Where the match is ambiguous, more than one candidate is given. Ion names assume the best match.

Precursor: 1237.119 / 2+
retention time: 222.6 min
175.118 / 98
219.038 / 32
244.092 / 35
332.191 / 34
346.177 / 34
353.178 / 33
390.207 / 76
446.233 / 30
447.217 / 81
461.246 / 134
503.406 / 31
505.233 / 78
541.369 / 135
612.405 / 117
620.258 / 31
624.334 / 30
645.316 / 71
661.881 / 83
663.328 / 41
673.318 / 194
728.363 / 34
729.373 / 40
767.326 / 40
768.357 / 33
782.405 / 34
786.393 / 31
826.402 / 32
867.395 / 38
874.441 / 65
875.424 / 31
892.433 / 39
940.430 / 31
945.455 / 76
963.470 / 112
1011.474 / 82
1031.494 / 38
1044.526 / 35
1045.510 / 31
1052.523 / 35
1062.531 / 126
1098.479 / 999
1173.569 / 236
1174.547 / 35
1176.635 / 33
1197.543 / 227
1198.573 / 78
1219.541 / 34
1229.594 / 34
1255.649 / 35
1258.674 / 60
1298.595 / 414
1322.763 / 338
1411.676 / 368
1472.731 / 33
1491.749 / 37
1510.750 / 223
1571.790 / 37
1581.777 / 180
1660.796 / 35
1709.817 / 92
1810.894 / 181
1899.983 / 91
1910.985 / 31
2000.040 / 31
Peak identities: {"175.118": "y1 +R", "390.207": "y3 +SQ", "505.233": "y4 +D", "620.258": "y5 +N[Deamidated]", "767.326": "y6 +F", "1098.479": "y9 +PAY", "1197.543": "y10 +V", "1298.595": "y11 +T", "1411.676": "y12 +I", "1510.750": "y13 +V", "1581.777": "y14 +A", "1810.894": "y16 +TQ", "663.328": "b6", "892.433": "b8 +TQ", "963.470": "b9 +A", "1062.531": "b10 +V", "645.316": "b6-H2O", "945.455": "b9-H2O", "1044.526": "b10-H2O", "1045.510": "b10-NH3"}
Sequences that fit:
* YLGETVTQAVITVPAYFN[Deamidated]DSQR (prob. 99%)
Modifications: deamidation on N18 | Elemental formula: C111H169N27O37 | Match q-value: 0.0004 | Residues the ladder does not order: Y1-V6, T7-Q8, P14-Y16, S20-Q21

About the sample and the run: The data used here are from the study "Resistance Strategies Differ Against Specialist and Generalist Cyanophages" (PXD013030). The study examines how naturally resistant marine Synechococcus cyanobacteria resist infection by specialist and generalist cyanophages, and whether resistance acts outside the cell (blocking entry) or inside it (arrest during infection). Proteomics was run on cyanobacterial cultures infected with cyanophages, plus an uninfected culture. The sample: organism: Synechococcus; treatment: cyanophage infection. Enzyme used for proteolysis: trypsin. The measurements used Q Exactive as the mass spectrometer and HCD for fragmentation.